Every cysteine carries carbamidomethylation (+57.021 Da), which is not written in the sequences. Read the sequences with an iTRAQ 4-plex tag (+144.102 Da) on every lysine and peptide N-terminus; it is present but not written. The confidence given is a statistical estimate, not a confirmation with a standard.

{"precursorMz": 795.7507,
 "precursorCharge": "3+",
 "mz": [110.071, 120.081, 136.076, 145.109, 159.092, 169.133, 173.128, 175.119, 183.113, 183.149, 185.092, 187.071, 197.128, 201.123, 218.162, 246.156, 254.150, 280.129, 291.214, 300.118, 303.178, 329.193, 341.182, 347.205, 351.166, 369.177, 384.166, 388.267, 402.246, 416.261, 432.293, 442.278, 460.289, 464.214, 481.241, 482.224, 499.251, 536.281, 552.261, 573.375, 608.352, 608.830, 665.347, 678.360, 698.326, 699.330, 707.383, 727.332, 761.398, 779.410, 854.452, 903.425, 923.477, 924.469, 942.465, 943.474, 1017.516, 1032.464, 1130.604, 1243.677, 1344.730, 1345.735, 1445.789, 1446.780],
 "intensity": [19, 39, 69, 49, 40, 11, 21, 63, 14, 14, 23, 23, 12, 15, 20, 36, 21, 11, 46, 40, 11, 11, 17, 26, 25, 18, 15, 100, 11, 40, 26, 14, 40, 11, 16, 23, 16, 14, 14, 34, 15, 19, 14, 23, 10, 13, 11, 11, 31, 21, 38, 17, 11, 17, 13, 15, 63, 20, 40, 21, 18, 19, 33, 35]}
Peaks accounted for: 291.214: y1, 388.267: y2, 608.352: y4, 923.477: y6, 608.830: y9^2+, 854.452: y13^2+, 402.246: b3, 678.360: b5, 779.410: b6, 942.465: b7, 761.398: b6-H2O, 924.469: b7-H2O, 120.081: immonium F, 136.076: immonium Y, 159.092: immonium W, 145.109: cleaved tag, 943.474: b7 isotope
Best match: LGSFETYINPPVWEGYPK
Match probability: 0.99
Runners-up: -
Modifications: only the fixed ones
Molecular formula: C109[13C]6H165N23[15N]2O30
Calculated mass: 2384.2296 Da
Precursor error: +0.3 ppm
Backbone bonds with an ion: 9 of 17
Source protein: Dynein, axonemal, heavy chain 6 (Dnah6, E9Q0B6)
Location: 3442-3459
Organism: Mus musculus
Measured neutral mass: 2384.230 Da
Order not shown by the fragments: L1-S3, F4-E5, I8-N9, P10-V12, W13-E14, G15-Y16

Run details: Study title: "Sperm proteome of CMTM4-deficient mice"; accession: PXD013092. Sample origin: Mus musculus. Experimental condition: material: sperm; itraq mix: Cmtm4 knockout and wild type. Proteolysis: trypsin. The mass spectrometer used for acquisition was Q Exactive.